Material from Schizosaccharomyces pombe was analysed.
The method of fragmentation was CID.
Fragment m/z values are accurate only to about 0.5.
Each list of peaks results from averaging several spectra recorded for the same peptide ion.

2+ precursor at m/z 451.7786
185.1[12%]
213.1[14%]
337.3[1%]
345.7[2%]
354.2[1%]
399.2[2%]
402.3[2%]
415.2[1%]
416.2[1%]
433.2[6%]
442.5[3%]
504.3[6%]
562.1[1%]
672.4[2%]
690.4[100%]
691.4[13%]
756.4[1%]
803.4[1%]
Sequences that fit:
1. VIWPIFK: 98%
Mods: none
Formula: C48H71N9O8
Calculated mass: 901.5426 Da
Intensity explained: 91%
Residues whose order the peaks leave open: P4-F6
Annotated peaks:
| m/z | ion |
|---|---|
| 185.1 | a2 |
| 213.1 | b2 |
| 345.7 | y5++ |
| 399.2 | b3 |
| 402.3 | y6++ |
| 504.3 | y4 |
| 672.4 | y5-H2O |
| 690.4 | y5 |
| 691.4 | y5 13C |
| 756.4 | b6 |